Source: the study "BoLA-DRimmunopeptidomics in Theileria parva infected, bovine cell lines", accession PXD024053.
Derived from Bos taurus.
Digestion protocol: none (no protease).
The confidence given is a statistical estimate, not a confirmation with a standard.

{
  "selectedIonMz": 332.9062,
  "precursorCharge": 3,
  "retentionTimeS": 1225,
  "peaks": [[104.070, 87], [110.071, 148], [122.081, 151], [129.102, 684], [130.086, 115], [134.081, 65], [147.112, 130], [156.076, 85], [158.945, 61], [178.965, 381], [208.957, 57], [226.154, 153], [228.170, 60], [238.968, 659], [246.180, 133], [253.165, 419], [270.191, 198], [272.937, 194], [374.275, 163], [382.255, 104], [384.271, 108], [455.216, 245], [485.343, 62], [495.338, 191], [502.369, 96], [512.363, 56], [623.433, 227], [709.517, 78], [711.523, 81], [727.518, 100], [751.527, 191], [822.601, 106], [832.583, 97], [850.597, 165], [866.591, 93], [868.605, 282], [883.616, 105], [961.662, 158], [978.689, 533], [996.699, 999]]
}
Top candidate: LRPKKKVK
Posterior probability: 0.99
Chemical formula: C46H89N15O9; Intensity explained: 55%; Bonds covered: 6 of 7; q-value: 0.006; Protein: Ubiquitin-ribosomal protein eL40 fusion protein (UBA52, P63048); Protein positions: 121-128; Organism: Bos taurus; Neutral mass: 995.697 Da
Peak annotations:
129.102,y1-H2O
130.086,y1-NH3
147.112,y1
228.170,y2-H2O
246.180,y2
253.165,b2-NH3
270.191,b2
374.275,y3
382.255,internal-RPK
485.343,y4-NH3
495.338,b4
502.369,y4
623.433,b5
727.518,y6
751.527,b6
822.601,a7
832.583,b7-H2O
850.597,b7
866.591,y7-NH3
883.616,y7
996.699,precursor